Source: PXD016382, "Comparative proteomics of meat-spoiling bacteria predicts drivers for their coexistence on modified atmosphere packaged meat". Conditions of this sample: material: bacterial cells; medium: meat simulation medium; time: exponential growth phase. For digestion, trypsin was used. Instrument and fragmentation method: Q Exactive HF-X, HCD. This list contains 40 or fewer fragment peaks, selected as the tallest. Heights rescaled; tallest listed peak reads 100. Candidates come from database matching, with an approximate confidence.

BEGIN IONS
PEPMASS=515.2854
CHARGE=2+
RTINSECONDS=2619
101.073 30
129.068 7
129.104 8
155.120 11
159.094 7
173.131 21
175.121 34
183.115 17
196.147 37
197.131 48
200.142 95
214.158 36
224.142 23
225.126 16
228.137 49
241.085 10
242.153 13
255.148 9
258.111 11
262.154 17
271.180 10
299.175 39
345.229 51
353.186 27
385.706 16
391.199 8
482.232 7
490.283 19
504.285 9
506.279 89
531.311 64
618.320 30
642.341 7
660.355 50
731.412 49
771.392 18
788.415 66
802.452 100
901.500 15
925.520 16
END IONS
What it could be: {"QLQEWGLR": "low, 50%", "QLQEWGIR": "low, 50%"}
Precursor neutral mass: 1028.556 Da
Ion assignments (first sequence): {"101.07": "a1", "159.09": "imm W", "175.12": "y1", "214.16": "a2", "224.14": "b2-H2O", "225.13": "b2-NH3", "242.15": "b2", "258.11": "int QE", "271.18": "y2-NH3", "345.23": "y3", "353.19": "b3-NH3", "385.71": "y6-H2O++", "482.23": "b4-NH3", "506.28": "prec-H2O++", "531.31": "y4", "642.34": "y5-H2O", "660.36": "y5", "771.39": "y6-NH3", "788.42": "y6", "901.50": "y7"}
Likely interfering peptide: NLALNIESR (2+, m/z 515.30): b2 228.14, y2 262.15, b3 299.18, y3 391.20, y4 504.29, y6 731.41, y7 802.45